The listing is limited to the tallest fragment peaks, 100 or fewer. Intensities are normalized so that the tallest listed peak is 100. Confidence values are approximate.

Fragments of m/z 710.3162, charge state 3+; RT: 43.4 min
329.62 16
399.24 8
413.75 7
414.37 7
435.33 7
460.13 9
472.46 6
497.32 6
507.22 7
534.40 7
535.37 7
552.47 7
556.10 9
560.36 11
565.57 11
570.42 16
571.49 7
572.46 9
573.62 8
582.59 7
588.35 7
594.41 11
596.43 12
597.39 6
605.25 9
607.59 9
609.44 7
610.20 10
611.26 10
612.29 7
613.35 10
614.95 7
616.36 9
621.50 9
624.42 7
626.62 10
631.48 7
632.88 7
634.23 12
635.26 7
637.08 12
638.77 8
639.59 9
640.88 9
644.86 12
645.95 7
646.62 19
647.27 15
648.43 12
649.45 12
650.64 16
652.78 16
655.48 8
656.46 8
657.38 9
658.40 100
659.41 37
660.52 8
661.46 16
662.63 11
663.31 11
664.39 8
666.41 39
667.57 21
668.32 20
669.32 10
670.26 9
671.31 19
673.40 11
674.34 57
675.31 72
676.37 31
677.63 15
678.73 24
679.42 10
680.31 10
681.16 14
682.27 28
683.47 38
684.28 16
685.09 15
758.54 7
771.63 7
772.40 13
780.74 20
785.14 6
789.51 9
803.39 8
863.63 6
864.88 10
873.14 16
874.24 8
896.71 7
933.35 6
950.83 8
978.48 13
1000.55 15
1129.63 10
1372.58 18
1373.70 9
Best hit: SSPLGQNDNSEY[Phospho]VPM[Oxidation]LPGK (75%); alternatively SSPLGQNDNS[Phospho]EYVPM[Oxidation]LPGK (10%)
Positional isomers that this scan does not fully resolve.
Taxon: Homo sapiens
Fragment assignments (top candidate):
ion	m/z
y4	414.37
y6	658.40
y13²⁺	780.74
y15²⁺	873.14
b6	570.42
b12	1372.58
y9²⁺ or b11²⁺	565.57
y8 or b10	1000.55
y9 or b11	1129.63
b6+i	571.49
y6+i	659.41
b12+i	1373.70

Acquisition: Organism(s): Homo sapiens. The sample: strain: HEK293 SHP2 knockout; material: cells; genotype: wild-type SHP2; treatment: EGF; extract: global, PT66 phosphotyrosine antibody and PolyMAC enrichment. The peptides result from digestion with trypsin. Mass spectrometer: LTQ Orbitrap Velos. Fragmentation method: CID. MS2 resolution: low (0.5 m/z tolerance).